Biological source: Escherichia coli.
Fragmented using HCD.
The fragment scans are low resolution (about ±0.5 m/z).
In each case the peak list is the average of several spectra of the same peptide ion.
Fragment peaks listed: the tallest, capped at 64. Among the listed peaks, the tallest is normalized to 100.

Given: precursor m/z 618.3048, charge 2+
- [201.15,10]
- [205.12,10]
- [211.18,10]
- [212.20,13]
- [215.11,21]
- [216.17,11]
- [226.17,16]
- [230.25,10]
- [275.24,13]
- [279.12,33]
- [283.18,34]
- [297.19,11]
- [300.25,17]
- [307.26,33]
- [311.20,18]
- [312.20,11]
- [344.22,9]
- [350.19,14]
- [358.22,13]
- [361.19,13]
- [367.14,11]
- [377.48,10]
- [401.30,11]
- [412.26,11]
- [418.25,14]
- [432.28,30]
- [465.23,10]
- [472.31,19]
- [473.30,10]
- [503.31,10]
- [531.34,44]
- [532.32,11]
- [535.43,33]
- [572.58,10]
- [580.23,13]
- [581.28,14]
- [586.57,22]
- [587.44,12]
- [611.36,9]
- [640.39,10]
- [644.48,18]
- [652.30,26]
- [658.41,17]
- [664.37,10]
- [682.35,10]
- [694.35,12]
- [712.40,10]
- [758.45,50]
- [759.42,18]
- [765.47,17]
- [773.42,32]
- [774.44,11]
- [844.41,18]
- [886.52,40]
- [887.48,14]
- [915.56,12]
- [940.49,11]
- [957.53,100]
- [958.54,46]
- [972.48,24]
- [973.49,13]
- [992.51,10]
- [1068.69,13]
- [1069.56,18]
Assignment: M(ox)MAQNIVAWR (favoured); else MM(ox)AQNIVAWR (outside chance)
Localization is not certain.
Peak assignments (top candidate):
279.12 b2
344.22 y2-NH3
350.19 b3
361.19 y2
432.28 y3
531.34 y4
532.32 y4 isotope
644.48 y5
758.45 y6
759.42 y6 isotope
886.52 y7
887.48 y7 isotope
940.49 y8-NH3
957.53 y8
958.54 y8 isotope